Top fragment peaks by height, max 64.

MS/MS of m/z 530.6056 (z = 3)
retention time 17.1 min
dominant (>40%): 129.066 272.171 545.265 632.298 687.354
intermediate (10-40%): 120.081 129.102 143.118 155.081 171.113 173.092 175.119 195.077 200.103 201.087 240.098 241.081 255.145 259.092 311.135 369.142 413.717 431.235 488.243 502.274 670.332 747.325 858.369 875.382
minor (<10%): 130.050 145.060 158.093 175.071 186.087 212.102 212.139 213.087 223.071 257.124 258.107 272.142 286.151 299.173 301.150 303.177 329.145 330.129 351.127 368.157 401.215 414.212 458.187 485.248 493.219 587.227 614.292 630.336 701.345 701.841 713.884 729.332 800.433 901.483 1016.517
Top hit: VAQM[Oxidation]KDTLGQAQQR
Chance of being right: 99%
Competing matches: none in contention
Modifications: oxidation on M4
Formula: C64H112N22O23S
Monoisotopic mass: 1588.7991 Da
Precursor mass error: -2.6 ppm
Share of listed intensity explained: 25%
Bond coverage: 11 of 13
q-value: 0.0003
Precursor neutral mass: 1588.795 Da
Peak assignments: 175.119 y1 | 303.177 y2 | 431.235 y3 | 502.274 y4 | 630.336 y5 | 687.354 y6 | 800.433 y7 | 901.483 y8 | 1016.517 y9 | 171.113 b2 | 299.173 b3 | 158.093 y1-17 | 286.151 y2-17 | 414.212 y3-17 | 485.248 y4-17 | 670.332 y6-17 | 701.345 y12-18^2 | 701.841 y12-17^2 | 143.118 a2 | 257.124 int. GQA

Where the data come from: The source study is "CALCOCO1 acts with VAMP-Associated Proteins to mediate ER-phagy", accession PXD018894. Sample: Homo sapiens. The protein sample was treated with trypsin for digestion. Recorded with HCD fragmentation (instrument: Q Exactive).